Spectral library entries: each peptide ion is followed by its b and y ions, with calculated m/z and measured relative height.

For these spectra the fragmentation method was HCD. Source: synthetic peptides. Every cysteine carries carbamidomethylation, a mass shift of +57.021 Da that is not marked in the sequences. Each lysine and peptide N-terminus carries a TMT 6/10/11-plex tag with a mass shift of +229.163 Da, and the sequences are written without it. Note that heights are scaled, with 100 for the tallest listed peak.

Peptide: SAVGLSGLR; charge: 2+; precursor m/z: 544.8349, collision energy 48
175.1190 100 y1
288.2030 6 y2
317.2022 46 b1
345.2245 10 y3
388.2393 69 b2
432.2565 9 y4
487.3078 41 b3
544.3292 98 b4
545.3406 26 y5
602.3621 12 y6
657.4133 20 b5
701.4304 7 y7
744.4453 13 b6
772.4676 7 y8
801.4668 9 b7

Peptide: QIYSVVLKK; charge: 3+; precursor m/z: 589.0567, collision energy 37
358.2288 99 b1
367.2704 17 y2²⁺
376.2757 74 y1
423.8125 23 y3²⁺
471.3128 69 b2
473.3467 32 y4²⁺
522.8809 20 y5²⁺
566.3969 42 y6²⁺
634.3762 22 b3
647.9286 70 y7²⁺
695.4471 28 b8²⁺
704.4706 100 y8²⁺
721.4082 37 b4
733.5336 30 y2
820.4766 21 b5
846.6177 33 y3
919.5450 23 b6
945.6861 25 y4
1032.6292 12 b7
1131.7865 12 y6
1294.8499 10 y7

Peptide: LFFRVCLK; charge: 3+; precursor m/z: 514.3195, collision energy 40
325.1989 3 y3²⁺
343.2543 56 b1
376.2757 100 y1
397.2498 11 b4²⁺
489.3598 53 y2
490.3227 53 b2
526.3178 7 y6²⁺
526.7993 8 b6²⁺
599.8521 20 y7²⁺
637.3911 21 b3
649.3904 57 y3
748.4589 37 y4

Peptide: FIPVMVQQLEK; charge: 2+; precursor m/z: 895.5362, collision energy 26
376.2757 16 y1
377.2386 33 b1
490.3227 99 b2
505.3183 8 y2
587.3754 1 b3
618.4024 7 y3
650.8785 8 y9²⁺
686.4438 8 b4
707.4205 8 y10²⁺
746.4610 5 y4
817.4844 8 b5
874.5195 11 y5
916.5527 8 b6
973.5880 8 y6
1044.6113 4 b7
1104.6284 9 y7
1172.6699 4 b8
1203.6969 3 y8
1285.7540 5 b9
1300.7496 100 y9
1413.8337 15 y10
1414.7966 12 b10

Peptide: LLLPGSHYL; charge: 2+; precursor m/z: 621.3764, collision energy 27
295.1652 9 y2
343.2543 3 b1
432.2242 8 y3
456.3383 4 b2
474.2974 100 b7²⁺
519.2562 2 y4
555.8291 63 b8²⁺
569.4224 19 b3
673.3304 9 y6
723.4966 3 b5
810.5287 17 b6
947.5876 5 b7

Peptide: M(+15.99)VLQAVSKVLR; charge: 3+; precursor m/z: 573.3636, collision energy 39
175.1190 100 y1
288.2030 9 y2
372.7683 4 y4²⁺
377.2056 12 b1
387.2714 6 y3
416.2843 7 y5²⁺
465.8185 6 y6²⁺
476.2740 12 b2
501.3371 11 y7²⁺
565.3664 15 y8²⁺
589.3581 11 b3
621.9084 22 y9²⁺
666.4097 7 b8²⁺
671.4426 33 y10²⁺
715.9439 8 b9²⁺
717.4167 7 b4
772.4860 8 b10²⁺
788.4538 6 b5
831.5613 9 y5
930.6298 6 y6
1001.6669 6 y7
1129.7255 4 y8
1242.8096 2 y9
1341.8779 2 y10

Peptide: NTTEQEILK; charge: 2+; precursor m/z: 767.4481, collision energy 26
344.2131 48 b1
376.2757 100 y1
445.2608 36 b2
489.3598 61 y2
546.3085 28 b3
602.4438 53 y3
675.3511 55 b4
731.4865 30 y4
803.4097 29 b5
859.5450 52 y5
932.4523 68 b6
988.5876 28 y6
1045.5364 63 b7
1089.6353 40 y7
1158.6204 61 b8
1190.6830 39 y8

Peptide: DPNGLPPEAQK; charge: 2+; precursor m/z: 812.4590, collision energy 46
345.1971 100 b1
376.2757 28 y1
401.2370 2 y5²⁺
442.2499 4 b2
449.7634 2 y6²⁺
504.3343 13 y2
556.2928 26 b3
575.3714 20 y3
613.3143 46 b4
704.4140 8 y4
726.3984 10 b5
801.4668 22 y5
898.5195 20 y6

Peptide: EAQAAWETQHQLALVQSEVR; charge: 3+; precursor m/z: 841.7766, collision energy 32
175.1190 20 y1
274.1874 35 y2
359.2128 10 b1
430.2499 10 b2
490.2620 10 y4
558.3085 15 b3
629.3456 25 b4
640.3595 45 y11²⁺
691.3386 45 b10²⁺
700.3827 95 b5
717.3890 40 y6
754.9126 10 y13²⁺
755.3678 100 b11²⁺
811.9099 55 b12²⁺
819.4339 5 y14²⁺
830.4730 50 y7
847.4284 50 b13²⁺
886.4620 35 b6
901.5101 85 y8
903.9705 25 b14²⁺
953.5046 10 b15²⁺
1014.5942 90 y9
1017.5339 10 b16²⁺
1116.5522 25 b8
1142.6528 75 y10
1244.6108 40 b9
1279.7117 35 y11
1407.7703 5 y12
1508.8180 5 y13

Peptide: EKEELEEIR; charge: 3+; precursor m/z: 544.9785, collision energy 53
175.1190 100 y1
288.2030 65 y2
358.7390 4 b2²⁺
359.2128 17 b1
417.2456 8 y3
423.2603 14 b3²⁺
459.2324 2 y7²⁺
487.7816 24 b4²⁺
544.3236 5 b5²⁺
546.2882 3 y4
608.8449 1 b6²⁺
659.3723 4 y5
788.4149 3 y6
917.4575 1 y7

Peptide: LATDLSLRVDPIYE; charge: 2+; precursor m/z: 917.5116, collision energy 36
343.2543 64 b1
414.2914 42 b2
515.3391 17 b3
630.3660 100 b4
657.3849 2 b10²⁺
660.3457 23 y11²⁺
743.4501 27 b5
830.4821 39 b6
891.4570 3 y7
943.5662 22 b7
1004.5411 2 y8
1091.5731 5 y9
1204.6572 11 y10
1319.6842 3 y11
1420.7318 3 y12
1491.7689 4 y13